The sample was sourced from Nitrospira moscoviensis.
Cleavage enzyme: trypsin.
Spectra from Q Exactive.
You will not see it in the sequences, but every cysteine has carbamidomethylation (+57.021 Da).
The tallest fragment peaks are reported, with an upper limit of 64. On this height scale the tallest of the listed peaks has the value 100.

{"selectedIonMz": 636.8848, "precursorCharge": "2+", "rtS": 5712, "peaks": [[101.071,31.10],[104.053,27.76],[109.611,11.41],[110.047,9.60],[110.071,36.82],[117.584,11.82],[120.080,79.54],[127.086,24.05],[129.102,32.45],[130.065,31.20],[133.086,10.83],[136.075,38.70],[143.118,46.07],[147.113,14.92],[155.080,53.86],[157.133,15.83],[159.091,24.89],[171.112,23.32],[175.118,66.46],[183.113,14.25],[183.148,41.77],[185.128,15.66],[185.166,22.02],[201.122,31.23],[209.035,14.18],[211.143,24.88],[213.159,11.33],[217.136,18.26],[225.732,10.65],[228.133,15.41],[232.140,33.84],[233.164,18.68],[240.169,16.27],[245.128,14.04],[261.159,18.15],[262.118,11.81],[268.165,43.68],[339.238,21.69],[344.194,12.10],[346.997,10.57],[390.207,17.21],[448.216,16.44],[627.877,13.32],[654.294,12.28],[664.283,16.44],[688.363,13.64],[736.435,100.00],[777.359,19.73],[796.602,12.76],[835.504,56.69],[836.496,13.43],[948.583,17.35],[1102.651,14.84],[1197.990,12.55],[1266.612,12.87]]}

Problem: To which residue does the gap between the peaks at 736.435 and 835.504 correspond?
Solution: The difference is 99.069, which corresponds to valine (V), residue mass 99.068.

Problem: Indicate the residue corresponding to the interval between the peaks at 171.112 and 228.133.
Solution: The gap amounts to 57.021; the matching residue is glycine (G) at residue mass 57.021.

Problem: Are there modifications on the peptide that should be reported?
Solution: No.

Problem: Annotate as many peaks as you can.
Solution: y1 +R at 175.118, y6 at 736.435, y7 +V at 835.504, y8 +L at 948.583, y10 +GP at 1102.651, b2 +GL at 171.112, b3 +G at 228.133, a2 at 143.118, precursor-H2O++ at 627.877, internal LGP at 268.165, imm F at 120.080

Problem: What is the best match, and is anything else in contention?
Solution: GLGPLVTFLVTR, 0.99

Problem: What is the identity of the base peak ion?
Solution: At m/z 736.435: y6, corresponding to the last 6 residues (TFLVTR), charge 1+.

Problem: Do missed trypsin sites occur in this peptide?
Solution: No.

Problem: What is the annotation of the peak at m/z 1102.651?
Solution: The peak at m/z 1102.651 is y10: the last 10 residues (GPLVTFLVTR), charge 1+.